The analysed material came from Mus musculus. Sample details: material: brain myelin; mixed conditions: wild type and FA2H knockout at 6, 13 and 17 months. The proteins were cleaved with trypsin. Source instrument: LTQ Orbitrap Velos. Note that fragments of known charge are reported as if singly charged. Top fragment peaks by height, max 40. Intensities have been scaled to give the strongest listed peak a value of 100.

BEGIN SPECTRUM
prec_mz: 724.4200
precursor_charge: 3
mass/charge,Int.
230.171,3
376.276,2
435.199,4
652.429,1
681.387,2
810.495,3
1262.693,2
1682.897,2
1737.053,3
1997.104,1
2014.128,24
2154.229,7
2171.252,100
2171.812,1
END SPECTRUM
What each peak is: 376.28 (y(1)), 652.43 (y(3)), 810.50 (y(5)), 1737.05 (y(11)), 435.20 (b(3)), 1262.69 (b(8)), 681.39 (b(9) 2+), 1682.90 (b(12)), 2171.25 (p), 230.17 (cleaved tag)
Ranked matches: {"RYDEIVK(tmt)EVSAYIK(tmt)": "probable"}
Mods: a TMT 6/10/11-plex tag on K7 and a TMT 6/10/11-plex tag on K14; Elemental formula: C94[13C]8H165N21[15N]2O28; Monoisotopic mass: 2170.2403 Da; Explained intensity: 79%; Backbone bonds with an ion: 6 of 13; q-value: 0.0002; Protein's organism: Mus musculus; Neutral mass: 2170.238 Da; Residues the ladder does not order: R1-D3, E4-E8, S10-A11